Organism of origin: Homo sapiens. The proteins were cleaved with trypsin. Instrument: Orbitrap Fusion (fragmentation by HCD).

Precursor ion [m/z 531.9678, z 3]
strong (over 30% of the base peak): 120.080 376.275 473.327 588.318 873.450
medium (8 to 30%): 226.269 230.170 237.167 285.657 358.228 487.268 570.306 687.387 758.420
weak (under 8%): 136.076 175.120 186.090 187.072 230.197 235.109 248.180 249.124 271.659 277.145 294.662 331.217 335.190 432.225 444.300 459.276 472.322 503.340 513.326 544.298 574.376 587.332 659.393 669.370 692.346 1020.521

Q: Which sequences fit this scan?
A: {"[+229.1629]-QETVADFTPK[+229.1629]": "almost certain"}

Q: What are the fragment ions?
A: 120.080 F immonium; 187.072 internal-AD; 230.170 intact tag; 237.167 y2++; 249.124 internal-FT; 358.228 b1; 376.275 y1; 459.276 a2; 473.327 y2; 487.268 b2; 570.306 b3-H2O; 574.376 y3; 588.318 b3; 659.393 a4; 669.370 b4-H2O; 687.387 b4; 758.420 b5; 873.450 b6; 1020.521 b7

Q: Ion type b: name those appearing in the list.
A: b1, b2, b3, b4, b5, b6 and b7.

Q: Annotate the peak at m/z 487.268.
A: m/z 487.268 represents b2, namely the first 2 residues (QE), charge 1+.